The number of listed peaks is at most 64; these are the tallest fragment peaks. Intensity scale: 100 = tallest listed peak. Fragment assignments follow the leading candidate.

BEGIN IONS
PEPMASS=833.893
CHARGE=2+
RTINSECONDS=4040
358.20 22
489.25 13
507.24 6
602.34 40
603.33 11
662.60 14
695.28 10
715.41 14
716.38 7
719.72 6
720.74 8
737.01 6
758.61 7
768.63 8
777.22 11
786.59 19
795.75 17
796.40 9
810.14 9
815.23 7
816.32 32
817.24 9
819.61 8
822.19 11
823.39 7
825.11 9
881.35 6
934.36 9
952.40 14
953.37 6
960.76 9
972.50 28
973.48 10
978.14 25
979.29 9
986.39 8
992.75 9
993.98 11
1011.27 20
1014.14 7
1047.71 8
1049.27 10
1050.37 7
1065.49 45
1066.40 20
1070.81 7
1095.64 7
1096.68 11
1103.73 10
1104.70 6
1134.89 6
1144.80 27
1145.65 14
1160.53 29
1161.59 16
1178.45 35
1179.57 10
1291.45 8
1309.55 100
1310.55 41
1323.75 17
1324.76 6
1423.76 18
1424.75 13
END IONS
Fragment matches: 358.20 (y3); 489.25 (y4); 602.34 (y5); 715.41 (y6); 786.59 (y7); 972.50 (y9); 1323.75 (y12); 662.60 (y12++); 507.24 (b4); 695.28 (b6); 881.35 (b8); 952.40 (b9); 1065.49 (b10); 1178.45 (b11); 1309.55 (b12); 1423.76 (b13); 934.36 (b9-H2O); 1291.45 (b12-H2O); 1160.53 (y11 or b11-H2O); 825.11 (p-H2O++); 603.33 (y5 13C); 716.38 (y6 13C); 953.37 (b9 13C); 973.48 (y9 13C); 1066.40 (b10 13C); 1179.57 (b11 13C); 1310.55 (b12 13C); 1324.76 (y12 13C); 1424.75 (b13 13C)
Candidates, best first:
- DDIYGMDAAILMNPK (confidence 0.99)
Modified residues: none; Monoisotopic mass: 1665.7742 Da; Cleavages seen: 9 of 14; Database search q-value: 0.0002; Neutral mass: 1665.771 Da; Residues whose order the peaks leave open: D1-I3, G5-M6, D7-A8, P14-K15

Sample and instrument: Peptides were produced with trypsin as the protease. The instrument was LTQ Orbitrap Velos, and the fragmentation method was CID. Fragment m/z values are accurate only to about 0.5.